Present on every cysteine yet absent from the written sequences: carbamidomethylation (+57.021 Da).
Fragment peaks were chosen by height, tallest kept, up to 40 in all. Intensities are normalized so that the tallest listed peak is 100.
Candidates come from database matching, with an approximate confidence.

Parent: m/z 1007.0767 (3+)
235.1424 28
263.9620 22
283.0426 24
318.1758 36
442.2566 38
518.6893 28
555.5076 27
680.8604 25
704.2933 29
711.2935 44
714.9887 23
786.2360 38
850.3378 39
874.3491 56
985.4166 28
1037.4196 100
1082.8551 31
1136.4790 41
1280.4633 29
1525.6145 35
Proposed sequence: DSQSSDGSAQAPSEFGSNMVYYYDDGNK (tentative)
Ions assigned:
y(3)+	318.1758
y(6)+	711.2935
y(7)+	874.3491
y(8)+	1037.4196
y(9)+	1136.4790
y(13)+	1525.6145

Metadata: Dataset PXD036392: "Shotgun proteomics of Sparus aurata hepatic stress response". Biological source: Sparus aurata. Recorded for this sample: material: liver; trial: overcrowding; time: 54 days. Proteins were cut into peptides with trypsin. These spectra were measured on Q Exactive.